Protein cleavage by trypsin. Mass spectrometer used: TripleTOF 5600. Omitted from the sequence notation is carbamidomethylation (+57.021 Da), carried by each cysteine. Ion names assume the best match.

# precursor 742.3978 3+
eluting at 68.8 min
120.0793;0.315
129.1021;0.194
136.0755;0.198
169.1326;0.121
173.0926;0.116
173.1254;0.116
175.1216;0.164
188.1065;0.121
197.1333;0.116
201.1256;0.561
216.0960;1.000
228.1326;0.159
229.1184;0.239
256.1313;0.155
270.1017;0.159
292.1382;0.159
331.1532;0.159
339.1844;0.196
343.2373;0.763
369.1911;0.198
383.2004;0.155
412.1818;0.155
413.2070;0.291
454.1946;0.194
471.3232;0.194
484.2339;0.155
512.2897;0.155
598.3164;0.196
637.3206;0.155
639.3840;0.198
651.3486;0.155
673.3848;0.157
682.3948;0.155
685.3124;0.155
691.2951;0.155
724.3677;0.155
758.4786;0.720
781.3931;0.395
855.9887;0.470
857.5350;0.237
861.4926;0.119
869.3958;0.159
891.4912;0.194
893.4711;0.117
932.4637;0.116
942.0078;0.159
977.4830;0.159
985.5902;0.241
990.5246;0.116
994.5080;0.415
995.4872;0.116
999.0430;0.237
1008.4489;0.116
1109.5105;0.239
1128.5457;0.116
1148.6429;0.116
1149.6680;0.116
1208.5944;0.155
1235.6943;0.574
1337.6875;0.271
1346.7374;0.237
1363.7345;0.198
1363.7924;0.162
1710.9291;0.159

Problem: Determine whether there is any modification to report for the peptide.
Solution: No, none.

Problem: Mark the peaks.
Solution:
- y3 +PVK, 343.2373
- y4 +K, 471.3232
- y7 +SSL, 758.4786
- y8 +V, 857.5350
- y9 +Q, 985.5902
- y11 +SY, 1235.6943
- y12 +Q, 1363.7345
- y12++, 682.3948
- y15 +FSI, 1710.9291
- y15++, 855.9887
- y16++ +A, 891.4912
- y17++ +T, 942.0078
- y18++ +N, 999.0430
- b2 +DL, 229.1184
- b18++, 990.5246
- y1-H2O, 129.1021
- y12-NH3, 1346.7374
- y12-H2O++, 673.3848
- a2, 201.1256
- internal TA, 173.0926
- internal LN, 228.1326
- F immonium, 120.0793
- Y immonium, 136.0755

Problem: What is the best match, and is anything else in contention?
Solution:
- DLNTAFSIQSYQVSSLKPVK | 0.99
Likely interfering peptide: SQFPSLDIEVDGGVGPDSIHR [z=3] - b2 216.0960, y4 512.2897, y6 724.3677, y7 781.3931, y10 994.5080, y12 1208.5944